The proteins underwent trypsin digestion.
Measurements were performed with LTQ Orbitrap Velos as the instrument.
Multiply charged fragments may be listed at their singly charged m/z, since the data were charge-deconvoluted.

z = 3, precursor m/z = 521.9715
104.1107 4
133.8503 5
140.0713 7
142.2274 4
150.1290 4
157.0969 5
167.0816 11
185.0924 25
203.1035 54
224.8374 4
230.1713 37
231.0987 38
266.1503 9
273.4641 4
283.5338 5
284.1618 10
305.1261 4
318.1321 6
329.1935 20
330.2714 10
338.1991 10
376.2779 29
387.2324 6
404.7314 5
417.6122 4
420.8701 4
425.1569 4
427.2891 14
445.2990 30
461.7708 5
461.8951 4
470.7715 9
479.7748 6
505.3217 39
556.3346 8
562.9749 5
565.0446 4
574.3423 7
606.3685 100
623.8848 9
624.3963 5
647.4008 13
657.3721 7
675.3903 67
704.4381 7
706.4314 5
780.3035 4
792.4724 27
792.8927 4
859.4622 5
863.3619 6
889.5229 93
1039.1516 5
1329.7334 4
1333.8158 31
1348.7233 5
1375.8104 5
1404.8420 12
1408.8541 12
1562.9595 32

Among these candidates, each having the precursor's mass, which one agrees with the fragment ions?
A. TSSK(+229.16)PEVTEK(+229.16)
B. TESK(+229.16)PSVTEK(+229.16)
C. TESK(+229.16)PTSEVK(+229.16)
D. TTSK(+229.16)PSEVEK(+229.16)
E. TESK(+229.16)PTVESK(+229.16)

B, i.e. TESK(+229.16)PSVTEK(+229.16). Totals of matched b and y ions: 6 for A, 11 for B, 9 for C, 4 for D and 9 for E.

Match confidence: 0.99
Annotated peaks:
y3	606.3685
y6	889.5229
b4	675.3903
a2	203.1035
y2	505.3217
b2	231.0987
intact tag	230.1713
y8	1333.8158
SK(+229.16) internal	445.2990
y1	376.2779
y5	792.4724
PS internal	185.0924
b4-H2O++	329.1935
SK(+229.16)-H2O internal	427.2891
PS-H2O internal	167.0816
b4++	338.1991
PSV internal	284.1618
PSV-H2O internal	266.1503
b7-H2O++	470.7715
ESK(+229.16)-H2O internal	556.3346
ESK(+229.16) internal	574.3423
b7++	479.7748
b3	318.1321
PS-CO internal	157.0969